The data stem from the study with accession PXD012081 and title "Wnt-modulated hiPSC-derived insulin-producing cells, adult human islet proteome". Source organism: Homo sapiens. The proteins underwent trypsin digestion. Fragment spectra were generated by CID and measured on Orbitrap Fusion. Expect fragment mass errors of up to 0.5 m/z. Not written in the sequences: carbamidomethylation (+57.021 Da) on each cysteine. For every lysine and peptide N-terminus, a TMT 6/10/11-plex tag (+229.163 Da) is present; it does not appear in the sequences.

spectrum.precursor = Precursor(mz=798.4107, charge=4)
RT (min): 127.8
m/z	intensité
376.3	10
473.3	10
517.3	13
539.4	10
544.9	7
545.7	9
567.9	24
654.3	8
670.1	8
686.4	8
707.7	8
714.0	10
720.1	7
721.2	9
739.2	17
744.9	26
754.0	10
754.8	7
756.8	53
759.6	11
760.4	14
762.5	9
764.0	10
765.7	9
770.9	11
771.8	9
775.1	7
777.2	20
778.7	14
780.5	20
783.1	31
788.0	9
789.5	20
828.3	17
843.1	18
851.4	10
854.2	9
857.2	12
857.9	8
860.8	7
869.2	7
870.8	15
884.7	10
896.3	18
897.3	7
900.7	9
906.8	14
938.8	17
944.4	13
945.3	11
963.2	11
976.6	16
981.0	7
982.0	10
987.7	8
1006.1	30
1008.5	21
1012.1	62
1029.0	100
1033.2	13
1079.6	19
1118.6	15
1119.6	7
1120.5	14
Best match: DYFQIHTPCDEEGKTQIMYK (99%)
Theoretical neutral mass: 3189.6083 Da; Precursor error: +1.7 ppm; Intensity explained: 30%; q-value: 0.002
Fragment assignments:
517.3,b(6)^2
670.1,y(3)
720.1,y(14)^3
783.1,y(4) or b(4)
843.1,y(10)^2
896.3,b(5)
897.3,b(5) isotope
1012.1,y(6)
1029.0,y(13)^2
1033.2,b(6)
1079.6,y(14)^2